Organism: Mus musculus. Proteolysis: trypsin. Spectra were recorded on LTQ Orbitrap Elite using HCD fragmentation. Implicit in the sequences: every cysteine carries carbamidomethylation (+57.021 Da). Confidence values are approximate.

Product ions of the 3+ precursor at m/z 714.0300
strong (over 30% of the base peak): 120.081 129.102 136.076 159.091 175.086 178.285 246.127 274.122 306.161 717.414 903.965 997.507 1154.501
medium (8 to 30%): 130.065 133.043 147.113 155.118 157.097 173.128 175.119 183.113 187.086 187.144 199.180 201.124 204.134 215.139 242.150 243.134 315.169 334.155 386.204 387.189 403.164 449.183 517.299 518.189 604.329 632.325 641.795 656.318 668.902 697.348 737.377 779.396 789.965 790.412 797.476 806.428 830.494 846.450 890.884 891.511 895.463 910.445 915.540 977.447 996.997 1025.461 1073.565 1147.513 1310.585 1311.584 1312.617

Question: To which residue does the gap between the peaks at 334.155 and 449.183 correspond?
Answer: gap=115.028; residue=aspartate (D); residue mass=115.027

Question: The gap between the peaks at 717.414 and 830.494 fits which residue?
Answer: Gap: 113.080 | Match: leucine or isoleucine (L/I) | Residue mass: 113.084

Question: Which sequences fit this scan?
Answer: FWDLERGENYILSLQEK
Probability: 0.99

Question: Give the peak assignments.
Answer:
mz,ion
120.081,imm(F)
129.102,y1-H2O
136.076,imm(Y)
147.113,y1
159.091,imm(W)
306.161,a2
334.155,b2
386.204,y3-H2O
387.189,y3-NH3
449.183,b3
517.299,y4
604.329,y5
717.414,y6
830.494,y7
846.450,y14(2+)
903.965,y15(2+)
996.997,y16(2+)
997.507,y16(2+) 13C
1147.513,b9
1310.585,b10
1311.584,b10 13C
Another precursor seems to contribute: CLEDMFDALEGK/2 at m/z 714.31, with y2 204.134, b2 274.122, b3 403.164, b4 518.189, y6 632.325, y7 779.396, y9 1025.461, y10 1154.501